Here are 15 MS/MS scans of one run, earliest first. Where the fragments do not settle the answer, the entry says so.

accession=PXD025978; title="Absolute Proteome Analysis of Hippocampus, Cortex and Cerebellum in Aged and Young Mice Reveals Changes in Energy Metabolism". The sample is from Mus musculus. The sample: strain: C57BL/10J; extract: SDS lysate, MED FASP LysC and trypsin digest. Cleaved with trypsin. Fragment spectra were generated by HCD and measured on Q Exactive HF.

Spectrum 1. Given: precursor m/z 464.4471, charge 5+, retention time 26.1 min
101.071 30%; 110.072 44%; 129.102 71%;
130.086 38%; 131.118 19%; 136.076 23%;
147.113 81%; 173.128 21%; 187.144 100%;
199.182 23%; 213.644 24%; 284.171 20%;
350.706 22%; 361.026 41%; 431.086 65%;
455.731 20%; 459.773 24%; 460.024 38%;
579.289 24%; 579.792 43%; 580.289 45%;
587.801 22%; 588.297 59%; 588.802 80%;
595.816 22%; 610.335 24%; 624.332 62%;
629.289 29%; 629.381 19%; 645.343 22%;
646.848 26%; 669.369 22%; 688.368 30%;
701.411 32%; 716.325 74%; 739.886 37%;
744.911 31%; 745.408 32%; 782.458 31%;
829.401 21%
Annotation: Imm-Q (101.071) | Imm-H (110.072) | y1-H2O (129.102) | y1-NH3 (130.086) | y1 (147.113) | y2 (284.171) | y8-H2O++ (455.731) | y5 (629.289) | b12++ (646.848) | y6 (716.325) | y13++ (739.886) | b14++ (744.911) | b14++ isotope (745.408) | y7 (829.401)
Ranking: {"IQQRGQGAPAREPVISSEEHK via the M+1 peak": "90%"}
Protein's organism: Mus musculus

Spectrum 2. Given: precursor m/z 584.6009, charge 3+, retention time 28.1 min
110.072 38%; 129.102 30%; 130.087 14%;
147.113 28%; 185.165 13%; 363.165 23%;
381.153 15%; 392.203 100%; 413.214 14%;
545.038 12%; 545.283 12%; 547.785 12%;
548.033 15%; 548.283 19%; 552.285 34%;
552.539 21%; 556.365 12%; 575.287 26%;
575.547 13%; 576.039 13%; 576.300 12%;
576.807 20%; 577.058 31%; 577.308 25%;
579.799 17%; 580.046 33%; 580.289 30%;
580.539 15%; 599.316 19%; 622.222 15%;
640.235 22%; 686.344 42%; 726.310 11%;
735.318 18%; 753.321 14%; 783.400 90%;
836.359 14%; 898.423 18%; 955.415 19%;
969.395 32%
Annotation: Imm-H (110.072) | y1-H2O (129.102) | y1-NH3 (130.087) | y1 (147.113) | b3 (381.153) | y7++ (392.203) | y3 (413.214) | y10-H2O++ (547.785) | y5 (599.316) | b6-H2O (622.222) | b6 (640.235) | y6 (686.344) | b7-H2O (735.318) | b7 (753.321) | y7 (783.400) | b8-H2O (836.359) | y8 (898.423) | b9 (969.395)
Ranking: {"DQHN[Deamidated]GSLTDPSSVHEK": "95%"}
Precursor mass error: +2.9 ppm; Protein's organism: Mus musculus

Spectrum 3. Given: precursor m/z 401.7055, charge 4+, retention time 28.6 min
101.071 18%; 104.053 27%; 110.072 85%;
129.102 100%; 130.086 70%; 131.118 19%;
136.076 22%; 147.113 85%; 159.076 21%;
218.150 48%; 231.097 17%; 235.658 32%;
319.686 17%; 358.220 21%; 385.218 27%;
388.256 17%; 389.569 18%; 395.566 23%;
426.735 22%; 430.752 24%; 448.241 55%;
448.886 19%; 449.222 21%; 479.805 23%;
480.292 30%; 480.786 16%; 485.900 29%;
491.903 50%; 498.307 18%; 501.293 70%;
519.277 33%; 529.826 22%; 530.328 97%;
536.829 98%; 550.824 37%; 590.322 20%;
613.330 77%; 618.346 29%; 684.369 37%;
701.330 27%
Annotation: Imm-Q (101.071) | Imm-M (104.053) | Imm-H (110.072) | y1-H2O (129.102) | y1-NH3 (130.086) | y1 (147.113) | y2 (218.150) | y4 (388.256) | y8++ (426.735) | y6 (618.346)
Ranking: {"LQQHNMPHTELGAK": "90%"}
Precursor mass error: -0.5 ppm

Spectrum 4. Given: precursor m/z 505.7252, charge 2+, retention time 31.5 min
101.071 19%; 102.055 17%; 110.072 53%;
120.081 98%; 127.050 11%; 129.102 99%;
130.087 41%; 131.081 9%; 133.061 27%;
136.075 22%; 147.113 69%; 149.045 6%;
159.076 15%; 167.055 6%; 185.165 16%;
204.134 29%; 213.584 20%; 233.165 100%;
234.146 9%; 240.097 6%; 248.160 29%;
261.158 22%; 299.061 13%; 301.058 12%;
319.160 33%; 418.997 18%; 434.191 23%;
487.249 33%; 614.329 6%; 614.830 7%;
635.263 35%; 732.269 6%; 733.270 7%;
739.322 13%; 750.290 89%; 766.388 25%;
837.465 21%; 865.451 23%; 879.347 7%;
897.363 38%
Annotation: Imm-F (120.081) | y1-H2O (129.102) | y1-NH3 (130.087) | y1 (147.113) | y2 (204.134) | a2 (233.165) | b2 (261.158) | y3 (319.160) | y4 (434.191) | y6 (635.263) | y7-NH3 (733.270) | y7 (750.290) | y8-H2O (879.347) | y8 (897.363)
Ranking: {"LFDSNN[Deamidated]DGK": "95%", "LFDSN[Deamidated]NDGK": "5%"}
Localization is not certain.
Precursor mass error: +0.6 ppm; Protein's organism: Mus musculus

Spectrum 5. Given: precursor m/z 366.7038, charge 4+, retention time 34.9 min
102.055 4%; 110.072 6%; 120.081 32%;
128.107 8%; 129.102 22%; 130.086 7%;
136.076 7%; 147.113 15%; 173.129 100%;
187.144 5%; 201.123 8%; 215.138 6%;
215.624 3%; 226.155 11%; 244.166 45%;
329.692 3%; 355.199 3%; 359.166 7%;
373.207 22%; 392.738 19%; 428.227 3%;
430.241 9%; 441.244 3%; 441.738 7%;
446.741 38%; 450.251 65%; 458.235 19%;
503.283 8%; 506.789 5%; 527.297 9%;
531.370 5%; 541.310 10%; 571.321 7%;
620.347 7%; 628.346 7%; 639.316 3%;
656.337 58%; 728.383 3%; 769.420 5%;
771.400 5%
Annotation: Imm-F (120.081) | y6++ (329.692) | b3 (359.166) | y7++ (373.207) | a4 (430.241) | y8++ (446.741) | b4 (458.235) | y9++ (503.283) | b5 (571.321) | y7-NH3 (728.383)
Ranking: {"DRSVLFSNRAAAR via the M+1 peak": "90%"}
Protein's organism: Mus musculus

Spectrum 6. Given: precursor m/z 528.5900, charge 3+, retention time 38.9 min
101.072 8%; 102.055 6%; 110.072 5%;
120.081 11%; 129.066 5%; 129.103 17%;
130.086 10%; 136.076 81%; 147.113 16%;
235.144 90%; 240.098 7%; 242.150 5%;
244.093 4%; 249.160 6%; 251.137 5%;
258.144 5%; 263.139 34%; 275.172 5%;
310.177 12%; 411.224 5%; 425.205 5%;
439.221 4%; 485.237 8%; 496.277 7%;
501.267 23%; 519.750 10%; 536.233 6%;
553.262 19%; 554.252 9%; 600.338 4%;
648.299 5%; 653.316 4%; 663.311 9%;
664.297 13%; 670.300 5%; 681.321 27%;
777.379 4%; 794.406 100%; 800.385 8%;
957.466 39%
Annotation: Imm-Q (101.072) | Imm-E (102.055) | y1-H2O (129.103) | y1-NH3 (130.086) | y1 (147.113) | y4++ (251.137) | y2-NH3 (258.144) | y2 (275.172) | b4 (411.224) | y4 (501.267) | y5 (600.338) | b7 (670.300)
Ranking: {"PALESGDGEQVPEQK": "90%"}
Precursor mass error: +0.4 ppm; Protein's organism: Mus musculus

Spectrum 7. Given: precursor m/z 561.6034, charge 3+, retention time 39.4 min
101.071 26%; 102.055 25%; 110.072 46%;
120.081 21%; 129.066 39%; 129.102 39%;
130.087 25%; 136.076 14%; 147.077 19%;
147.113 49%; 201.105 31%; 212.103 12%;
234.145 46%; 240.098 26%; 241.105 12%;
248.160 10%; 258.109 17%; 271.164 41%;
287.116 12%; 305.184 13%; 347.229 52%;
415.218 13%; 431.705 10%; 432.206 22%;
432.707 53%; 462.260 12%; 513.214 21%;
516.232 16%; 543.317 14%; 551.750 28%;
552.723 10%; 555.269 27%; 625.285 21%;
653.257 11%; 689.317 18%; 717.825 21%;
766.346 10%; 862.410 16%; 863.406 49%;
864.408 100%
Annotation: Imm-Q (101.071) | Imm-E (102.055) | Imm-F (120.081) | y1-H2O (129.102) | y1-NH3 (130.087) | y1 (147.113) | y2 (248.160) | b4++ (271.164) | y3 (305.184) | b8++ (516.232) | b9++ (551.750) | precursor-H2O+++ (555.269) | b10++ (625.285) | b11++ (689.317) | b12++ (717.825)
Ranking: {"RRLDECEEAFQGTK via the M+1 peak": "99%"}
Protein's organism: Mus musculus

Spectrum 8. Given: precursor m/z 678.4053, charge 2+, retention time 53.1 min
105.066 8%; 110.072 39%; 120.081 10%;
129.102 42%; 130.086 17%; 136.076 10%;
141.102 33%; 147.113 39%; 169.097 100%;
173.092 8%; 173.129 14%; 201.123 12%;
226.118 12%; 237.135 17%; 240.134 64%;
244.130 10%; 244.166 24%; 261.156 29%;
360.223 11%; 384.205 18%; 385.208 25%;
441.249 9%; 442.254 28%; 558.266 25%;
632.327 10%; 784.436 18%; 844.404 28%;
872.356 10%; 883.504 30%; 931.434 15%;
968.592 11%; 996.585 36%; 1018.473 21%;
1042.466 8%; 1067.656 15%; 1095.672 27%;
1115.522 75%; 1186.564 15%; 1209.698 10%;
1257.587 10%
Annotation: y1-H2O (129.102) | y1-NH3 (130.086) | y1 (147.113) | b2 (173.092) | y2-NH3 (244.130) | a3 (244.166) | y2 (261.156) | y3 (360.223) | b7-NH3++ (384.205) | b8++ (442.254) | b7 (784.436) | b8 (883.504) | a9 (968.592) | b9 (996.585) | b11 (1209.698)
Ranking: {"TAVRLNEVIVNK": "99%"}
Precursor mass error: +2.1 ppm; Protein's organism: Mus musculus; Peptide ends: one end was not made by the enzyme

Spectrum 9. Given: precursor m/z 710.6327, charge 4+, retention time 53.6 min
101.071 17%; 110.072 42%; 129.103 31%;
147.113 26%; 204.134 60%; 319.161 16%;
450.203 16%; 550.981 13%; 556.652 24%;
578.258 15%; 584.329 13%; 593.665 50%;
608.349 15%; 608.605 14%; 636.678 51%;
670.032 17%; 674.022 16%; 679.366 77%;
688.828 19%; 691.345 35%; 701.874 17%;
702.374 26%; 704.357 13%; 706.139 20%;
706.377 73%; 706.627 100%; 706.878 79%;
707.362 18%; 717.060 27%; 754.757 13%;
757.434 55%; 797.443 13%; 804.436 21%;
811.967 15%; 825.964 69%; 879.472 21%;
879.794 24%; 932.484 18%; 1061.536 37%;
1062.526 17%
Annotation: Imm-Q (101.071) | Imm-H (110.072) | y1-H2O (129.103) | y1 (147.113) | y2 (204.134) | y3 (319.161) | y4 (450.203) | b14+++ (550.981) | y5 (578.258) | b15+++ (593.665) | b16+++ (636.678) | b17+++ (679.366) | y6 (691.345) | precursor-NH3++++ (706.377) | precursor-NH3++++ isotope (706.627) | precursor-NH3++++ 2nd isotope (706.878) | b18+++ (717.060) | b19+++ (754.757) | b13++ (757.434) | b20+++ (797.443) | y7 (804.436) | b14++ (825.964) | b22+++ (879.472) | y8 (932.484) | y9 (1061.536)
Ranking: {"LPERLVHSRPLSQHQEQILQMN[Deamidated]GK": "90%"}
Precursor mass error: +3.3 ppm; Protein's organism: Mus musculus

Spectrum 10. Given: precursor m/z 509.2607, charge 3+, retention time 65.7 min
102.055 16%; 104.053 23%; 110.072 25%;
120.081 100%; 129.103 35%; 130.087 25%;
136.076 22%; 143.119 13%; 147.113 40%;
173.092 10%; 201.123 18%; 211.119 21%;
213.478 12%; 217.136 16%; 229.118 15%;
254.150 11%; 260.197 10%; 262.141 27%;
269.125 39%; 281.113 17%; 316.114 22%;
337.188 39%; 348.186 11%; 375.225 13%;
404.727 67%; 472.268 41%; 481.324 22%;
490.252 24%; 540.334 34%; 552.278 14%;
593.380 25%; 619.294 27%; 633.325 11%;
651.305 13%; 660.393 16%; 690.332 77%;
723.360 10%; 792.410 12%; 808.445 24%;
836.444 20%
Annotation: Imm-E (102.055) | Imm-F (120.081) | y1-H2O (129.103) | y1-NH3 (130.087) | y1 (147.113) | DI-CO internal (201.123) | b2-NH3 (211.119) | DI internal (229.118) | y2 (262.141) | AED internal (316.114) | y3 (375.225) | b4 (472.268) | y4 (490.252) | y5 (619.294) | y6 (690.332) | b7 (723.360) | a8 (808.445) | b8 (836.444)
Ranking: {"ARPFPD[Dehydrated]GLAEDIDK": "85%", "other": "15%"}
Precursor mass error: +2.0 ppm; Protein's organism: Mus musculus

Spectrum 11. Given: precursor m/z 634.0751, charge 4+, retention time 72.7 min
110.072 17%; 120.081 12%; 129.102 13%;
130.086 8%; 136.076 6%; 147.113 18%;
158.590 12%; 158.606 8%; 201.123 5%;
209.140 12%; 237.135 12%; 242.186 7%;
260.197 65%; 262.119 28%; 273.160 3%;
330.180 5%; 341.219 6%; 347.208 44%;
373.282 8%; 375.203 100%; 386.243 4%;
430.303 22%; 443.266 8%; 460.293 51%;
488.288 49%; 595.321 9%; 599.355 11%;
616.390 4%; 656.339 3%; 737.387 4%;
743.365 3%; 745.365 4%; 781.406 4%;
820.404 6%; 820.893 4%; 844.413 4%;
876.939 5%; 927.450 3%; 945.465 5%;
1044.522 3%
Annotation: Imm-H (110.072) | y1-H2O (129.102) | y1-NH3 (130.086) | y1 (147.113) | a2 (209.140) | b2 (237.135) | y4-H2O (386.243) | b6 (595.321) | y6 (656.339) | y20+++ (737.387) | y7 (743.365) | b13++ (745.365) | b7 (781.406) | y15++ (820.404) | y8 (844.413) | y16++ (876.939) | y9-H2O (927.450) | y9 (945.465) | y10 (1044.522)
Ranking: {"HVSSLAWLDEHTLVTTSHDASVK": "99%"}
Precursor mass error: +4.1 ppm; Protein's organism: Mus musculus; Peptide ends: one end was not made by the enzyme

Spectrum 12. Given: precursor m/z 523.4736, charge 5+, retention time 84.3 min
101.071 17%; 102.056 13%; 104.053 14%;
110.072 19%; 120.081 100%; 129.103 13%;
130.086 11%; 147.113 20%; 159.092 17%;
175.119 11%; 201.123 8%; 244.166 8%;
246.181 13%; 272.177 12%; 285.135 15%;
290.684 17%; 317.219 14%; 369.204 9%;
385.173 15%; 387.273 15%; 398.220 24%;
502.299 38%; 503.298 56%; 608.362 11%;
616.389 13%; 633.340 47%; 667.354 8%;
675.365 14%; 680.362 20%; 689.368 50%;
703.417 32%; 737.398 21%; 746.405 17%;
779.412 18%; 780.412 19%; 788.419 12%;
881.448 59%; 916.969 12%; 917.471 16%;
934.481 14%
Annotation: a1 (102.056) | Imm-M (104.053) | Imm-H (110.072) | Imm-F (120.081) | y1 (175.119) | TV internal (201.123) | PTAD internal (385.173) | y3 (387.273) | y4 (502.299) | y4 isotope (503.298) | y5 (633.340) | b12-H2O++ (680.362) | b12++ (689.368) | b14-H2O++ (779.412) | y6 (780.412) | b14++ (788.419) | b16++ (881.448) | b17++ (916.969) | b17++ isotope (917.471)
Ranking: {"EGLHREGRIETVPTADAFMDLVR via the M+1 peak": "90%"}
Protein's organism: Mus musculus

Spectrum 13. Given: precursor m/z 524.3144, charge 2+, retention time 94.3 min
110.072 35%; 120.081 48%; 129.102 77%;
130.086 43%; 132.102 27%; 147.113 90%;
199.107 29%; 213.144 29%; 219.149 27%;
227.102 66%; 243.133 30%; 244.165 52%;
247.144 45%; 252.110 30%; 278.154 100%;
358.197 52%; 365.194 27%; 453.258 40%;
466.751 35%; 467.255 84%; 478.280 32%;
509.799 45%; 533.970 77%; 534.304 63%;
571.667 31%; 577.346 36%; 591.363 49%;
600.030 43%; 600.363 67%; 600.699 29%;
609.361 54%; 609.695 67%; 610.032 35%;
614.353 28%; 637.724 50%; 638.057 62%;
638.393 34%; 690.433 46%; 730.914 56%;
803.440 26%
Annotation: Imm-H (110.072) | y1 (132.102) | y2-H2O (243.133) | b3 (252.110) | y3 (358.197) | b4 (365.194) | b5 (478.280) | b6 (591.363) | b7 (690.433)
Ranking: {"GGHIILVPEL": "99%"}
Precursor mass error: +1.7 ppm; Protein's organism: Mus musculus; Peptide ends: one end was not made by the enzyme

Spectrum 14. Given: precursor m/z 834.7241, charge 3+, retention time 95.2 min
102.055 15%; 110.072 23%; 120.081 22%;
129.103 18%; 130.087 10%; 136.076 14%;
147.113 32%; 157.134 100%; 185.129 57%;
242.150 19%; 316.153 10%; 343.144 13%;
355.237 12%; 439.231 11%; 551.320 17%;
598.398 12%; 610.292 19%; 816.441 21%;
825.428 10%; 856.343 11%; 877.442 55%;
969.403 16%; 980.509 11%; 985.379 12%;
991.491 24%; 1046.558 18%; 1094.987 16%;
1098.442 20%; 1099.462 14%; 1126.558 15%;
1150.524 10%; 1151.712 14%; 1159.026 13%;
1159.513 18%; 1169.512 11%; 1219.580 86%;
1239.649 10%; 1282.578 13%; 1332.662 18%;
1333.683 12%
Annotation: Imm-E (102.055) | Imm-H (110.072) | Imm-F (120.081) | y1-H2O (129.103) | y1-NH3 (130.087) | y1 (147.113) | a2 (157.134) | b2 (185.129) | PMN internal (343.144) | y8++ (439.231) | y5 (551.320) | y11++ (610.292) | y8 (877.442) | y9 (991.491) | y21++ (1159.026) | y11 (1219.580) | b12 (1282.578) | y12 (1332.662)
Ranking: {"ALENDADCSHLLPMNPNDGSLFK via the M+1 peak": "90%"}
Protein's organism: Mus musculus

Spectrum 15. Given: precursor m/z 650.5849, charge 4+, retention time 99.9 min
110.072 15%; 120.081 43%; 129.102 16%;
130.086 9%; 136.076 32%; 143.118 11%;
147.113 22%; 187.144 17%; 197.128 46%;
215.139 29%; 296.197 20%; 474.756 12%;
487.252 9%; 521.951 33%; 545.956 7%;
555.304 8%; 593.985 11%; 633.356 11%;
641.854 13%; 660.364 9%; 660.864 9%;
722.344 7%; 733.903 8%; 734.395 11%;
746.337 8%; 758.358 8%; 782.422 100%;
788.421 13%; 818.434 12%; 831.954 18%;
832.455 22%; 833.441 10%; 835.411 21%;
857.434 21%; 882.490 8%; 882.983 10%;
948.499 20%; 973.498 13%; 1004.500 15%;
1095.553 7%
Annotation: -
Ranking: none found